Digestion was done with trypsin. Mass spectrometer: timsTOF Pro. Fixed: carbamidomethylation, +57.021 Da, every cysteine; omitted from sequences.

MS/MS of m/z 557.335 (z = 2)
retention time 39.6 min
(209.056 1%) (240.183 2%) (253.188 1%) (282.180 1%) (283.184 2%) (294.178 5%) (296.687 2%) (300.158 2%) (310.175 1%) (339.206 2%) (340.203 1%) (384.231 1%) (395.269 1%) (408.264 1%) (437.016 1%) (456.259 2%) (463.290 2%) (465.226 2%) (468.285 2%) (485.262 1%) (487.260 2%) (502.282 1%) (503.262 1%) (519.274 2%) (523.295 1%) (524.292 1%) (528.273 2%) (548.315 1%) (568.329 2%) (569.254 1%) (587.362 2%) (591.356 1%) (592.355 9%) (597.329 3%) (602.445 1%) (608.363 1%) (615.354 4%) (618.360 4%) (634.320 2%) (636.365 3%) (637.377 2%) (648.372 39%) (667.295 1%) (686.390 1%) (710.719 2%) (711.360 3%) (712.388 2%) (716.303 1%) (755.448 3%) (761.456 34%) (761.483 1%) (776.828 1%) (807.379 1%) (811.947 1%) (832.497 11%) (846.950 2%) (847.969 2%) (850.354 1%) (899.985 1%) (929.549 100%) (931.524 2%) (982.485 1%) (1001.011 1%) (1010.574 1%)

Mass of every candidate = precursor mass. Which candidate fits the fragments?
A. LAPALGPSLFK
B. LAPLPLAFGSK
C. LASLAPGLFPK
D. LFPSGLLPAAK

Answer: A
Matching b and y ions: 7 for A, 4 for B, 1 for C and 1 for D.

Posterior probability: 0.99
Marked peaks: b3 at 282.18; y2 at 294.18; y5 at 591.36; y6 at 648.37; y7 at 761.46; y8 at 832.50; y9 at 929.55